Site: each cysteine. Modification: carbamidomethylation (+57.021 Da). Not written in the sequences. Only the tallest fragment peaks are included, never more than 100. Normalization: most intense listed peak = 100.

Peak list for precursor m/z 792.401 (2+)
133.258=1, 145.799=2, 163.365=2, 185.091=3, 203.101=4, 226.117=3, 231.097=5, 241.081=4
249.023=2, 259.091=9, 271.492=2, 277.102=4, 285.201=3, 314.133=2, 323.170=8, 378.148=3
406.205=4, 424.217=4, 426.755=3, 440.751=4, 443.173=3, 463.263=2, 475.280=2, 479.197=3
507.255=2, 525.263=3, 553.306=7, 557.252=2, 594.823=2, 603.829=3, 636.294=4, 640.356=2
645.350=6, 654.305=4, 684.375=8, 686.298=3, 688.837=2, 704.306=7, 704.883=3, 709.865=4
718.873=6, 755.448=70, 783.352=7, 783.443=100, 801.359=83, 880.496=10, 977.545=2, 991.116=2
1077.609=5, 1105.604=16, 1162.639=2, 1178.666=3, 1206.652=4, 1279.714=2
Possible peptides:
  RKPSGTGVPPQTTEE - 0.99
PTMs: none
Calculated mass: 1582.7951 Da
Cleavages seen: 9 of 14
Order not shown by the fragments: R1-K2, P3-G7
Ion assignments:
277.102 → y2
378.148 → y3
479.197 → y4
704.306 → y6
801.359 → y7
285.201 → b2
684.375 → b7
783.443 → b8
880.496 → b9
440.751 → b9++
977.545 → b10
1105.604 → b11
553.306 → b11++
1206.652 → b12
603.829 → b12++
718.873 → b14++
259.091 → y2-H2O
686.298 → y6-H2O
783.352 → y7-H2O
594.823 → b12-H2O++
645.350 → b13-H2O++
709.865 → b14-H2O++
755.448 → a8
1077.609 → a11
185.091 → internal-PS
203.101 → internal-TT
226.117 → internal-PQ
231.097 → internal-TE
323.170 → internal-PPQ
424.217 → internal-PPQT
525.263 → internal-PPQTT
557.252 → internal-PQTTE
654.305 → internal-PPQTTE

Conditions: Cleavage enzyme: trypsin. For these measurements the instrument was Orbitrap Fusion Lumos and fragmentation was done by HCD.